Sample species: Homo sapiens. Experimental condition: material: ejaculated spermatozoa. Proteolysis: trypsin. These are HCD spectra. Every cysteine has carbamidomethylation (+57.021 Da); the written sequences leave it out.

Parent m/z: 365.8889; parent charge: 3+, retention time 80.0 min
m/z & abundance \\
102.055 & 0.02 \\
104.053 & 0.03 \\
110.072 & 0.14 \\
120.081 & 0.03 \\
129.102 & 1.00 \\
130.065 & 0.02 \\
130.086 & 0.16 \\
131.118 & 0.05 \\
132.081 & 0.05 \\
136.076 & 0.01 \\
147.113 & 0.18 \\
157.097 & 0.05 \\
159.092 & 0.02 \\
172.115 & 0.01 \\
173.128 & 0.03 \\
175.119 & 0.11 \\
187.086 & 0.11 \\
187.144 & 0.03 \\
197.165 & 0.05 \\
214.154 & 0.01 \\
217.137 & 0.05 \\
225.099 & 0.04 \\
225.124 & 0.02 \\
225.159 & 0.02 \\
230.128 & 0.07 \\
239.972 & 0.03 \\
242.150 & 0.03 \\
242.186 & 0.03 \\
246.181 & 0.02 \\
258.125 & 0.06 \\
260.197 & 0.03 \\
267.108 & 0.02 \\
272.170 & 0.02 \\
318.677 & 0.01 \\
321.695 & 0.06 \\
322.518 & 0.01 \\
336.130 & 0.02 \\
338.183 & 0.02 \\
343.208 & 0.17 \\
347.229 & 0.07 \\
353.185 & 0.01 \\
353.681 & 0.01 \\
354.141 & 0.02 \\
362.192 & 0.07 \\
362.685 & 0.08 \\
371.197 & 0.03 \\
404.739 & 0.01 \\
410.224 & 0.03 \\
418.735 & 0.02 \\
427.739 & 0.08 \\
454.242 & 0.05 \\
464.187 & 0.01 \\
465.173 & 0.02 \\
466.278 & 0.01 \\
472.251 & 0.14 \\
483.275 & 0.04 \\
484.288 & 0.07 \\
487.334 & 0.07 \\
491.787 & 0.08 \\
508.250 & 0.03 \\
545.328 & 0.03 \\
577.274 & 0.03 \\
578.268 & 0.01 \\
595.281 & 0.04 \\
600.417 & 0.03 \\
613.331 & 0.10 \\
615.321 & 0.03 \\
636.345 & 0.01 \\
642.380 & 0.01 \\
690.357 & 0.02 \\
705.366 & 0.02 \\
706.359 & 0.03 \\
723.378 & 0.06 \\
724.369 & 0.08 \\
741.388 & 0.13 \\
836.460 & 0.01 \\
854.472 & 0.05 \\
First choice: LKIQEHSIK (99%)
PTMs: none
Precursor mass error: +0.1 ppm
Matched intensity: 60%
Bonds covered: 8 of 8
Precursor neutral mass: 1094.645 Da
Residues whose order the peaks leave open: none
Ions assigned:
102.055	immonium E
110.072	immonium H
129.102	y1-18
130.086	y1-17
147.113	y1
225.159	b2-17
242.186	b2
260.197	y2
336.130	EHS-18 internal
338.183	HSI internal
347.229	y3
354.141	EHS internal
362.192	y6-18(2+)
362.685	y6-17(2+)
371.197	y6(2+)
410.224	b7-17(2+)
418.735	b7(2+)
427.739	y7(2+)
466.278	y4-18
483.275	y8-17(2+)
484.288	y4
491.787	y8(2+)
508.250	IQEH internal
613.331	y5
723.378	y6-18
724.369	y6-17
741.388	y6
836.460	b7
854.472	y7